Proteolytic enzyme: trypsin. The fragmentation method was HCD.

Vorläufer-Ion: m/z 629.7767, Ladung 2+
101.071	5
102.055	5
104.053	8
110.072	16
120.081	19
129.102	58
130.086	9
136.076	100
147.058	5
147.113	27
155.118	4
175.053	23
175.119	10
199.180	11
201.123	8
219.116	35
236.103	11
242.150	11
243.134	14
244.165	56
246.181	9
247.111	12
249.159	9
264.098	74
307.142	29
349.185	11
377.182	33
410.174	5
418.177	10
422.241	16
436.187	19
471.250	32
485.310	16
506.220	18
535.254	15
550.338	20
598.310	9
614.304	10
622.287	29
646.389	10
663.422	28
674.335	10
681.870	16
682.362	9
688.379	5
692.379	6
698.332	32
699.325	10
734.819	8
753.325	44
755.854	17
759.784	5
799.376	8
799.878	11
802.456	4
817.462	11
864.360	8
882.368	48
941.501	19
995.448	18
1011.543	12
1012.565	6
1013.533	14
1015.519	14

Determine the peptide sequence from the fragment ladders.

A neutral mass of 1257.539 Da follows from the precursor at m/z 629.7767 with charge 2+.

y series read C-terminus first; origin at water plus a proton (19.018):
y1 147.113: +128.095 = K
y2 307.142: +160.029 = C(+57.02)
y3 436.187: +129.045 = E
y4 535.254: +99.067 = V
y5 622.287: +87.033 = S
y6 753.325: +131.038 = M
y7 882.368: +129.043 = E
y8 995.448: +113.080 = L/I
Interval from the last y ion to the full peptide (MH+): 263.10 = an open gap

The b ions, taken from the N-terminus, build up from a proton (1.007):
b? 264.098: +263.091 = an open gap
b? 377.182: +113.084 = L/I
b? 506.220: +129.038 = E

What the steps support is [gap 263.091]LEMSVEC[Carbamidomethyl]K; they leave the rest open. Any L could be I.

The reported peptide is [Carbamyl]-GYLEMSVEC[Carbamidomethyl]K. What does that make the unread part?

The gap of 263.091 is [Carbamyl]-GY, calculated 263.091.
The whole peptide comes to 1257.537 Da, against 1257.539 measured.

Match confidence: firm
Fragment annotation: 136.076 imm Y; 264.098 b2; 129.102 y1-H2O; 882.368 y7; 753.325 y6; 377.182 b3; 622.287 y5; 307.142 y2; 147.113 y1; 436.187 y3; 995.448 y8; 506.220 b4; 535.254 y4; 243.134 int(LE); 349.185 a3; 236.103 a2; 418.177 y3-H2O; 130.086 y1-NH3; 104.053 imm M; 864.360 y7-H2O; 102.055 imm E